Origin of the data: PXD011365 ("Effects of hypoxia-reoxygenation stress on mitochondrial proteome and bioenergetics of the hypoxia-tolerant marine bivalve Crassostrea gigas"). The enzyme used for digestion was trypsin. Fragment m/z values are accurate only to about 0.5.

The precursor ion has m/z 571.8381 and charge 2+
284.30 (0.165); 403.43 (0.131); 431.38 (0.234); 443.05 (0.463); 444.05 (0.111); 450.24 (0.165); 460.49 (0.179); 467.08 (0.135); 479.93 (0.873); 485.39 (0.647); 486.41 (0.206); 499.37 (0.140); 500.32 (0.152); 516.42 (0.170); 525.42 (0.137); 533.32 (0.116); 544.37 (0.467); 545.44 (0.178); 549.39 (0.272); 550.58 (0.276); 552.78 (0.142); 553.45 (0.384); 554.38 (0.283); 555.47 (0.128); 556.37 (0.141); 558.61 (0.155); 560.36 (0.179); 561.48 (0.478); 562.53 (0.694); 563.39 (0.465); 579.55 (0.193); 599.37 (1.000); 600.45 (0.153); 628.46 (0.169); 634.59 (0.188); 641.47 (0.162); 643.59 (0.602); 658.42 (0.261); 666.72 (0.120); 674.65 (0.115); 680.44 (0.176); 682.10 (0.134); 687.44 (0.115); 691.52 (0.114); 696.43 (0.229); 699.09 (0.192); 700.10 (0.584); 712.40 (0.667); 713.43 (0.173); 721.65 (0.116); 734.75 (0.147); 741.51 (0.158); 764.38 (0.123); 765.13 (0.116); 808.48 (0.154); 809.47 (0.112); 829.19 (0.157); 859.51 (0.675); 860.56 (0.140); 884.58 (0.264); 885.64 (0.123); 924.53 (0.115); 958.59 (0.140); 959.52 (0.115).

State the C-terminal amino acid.
Arginine, symbol R.

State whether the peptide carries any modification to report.
None.

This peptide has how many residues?
The peptide has 11 residues.

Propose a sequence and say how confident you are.
LAVFINPVGGR
Estimated probability: 99%

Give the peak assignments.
{"b3": 284.30, "b4": 431.38, "y9 2+": 479.93, "y5": 485.39, "y5 M+1": 486.41, "b5": 544.37, "b5 M+1": 545.44, "parent-H2O 2+": 562.53, "y6": 599.37, "y6 M+1": 600.45, "b6": 658.42, "y7": 712.40, "y7 M+1": 713.43, "y8": 859.51, "y8 M+1": 860.56, "y9": 958.59}

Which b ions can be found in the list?
b3, b4, b5 and b6.

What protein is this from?
Ceramide kinase (CGI_10024889, K1RBP0), residues 97 to 107 (shared; other genes: 1).

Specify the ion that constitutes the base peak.
For m/z 599.37, the assignment is y6: the last 6 residues (NPVGGR), charge 1+.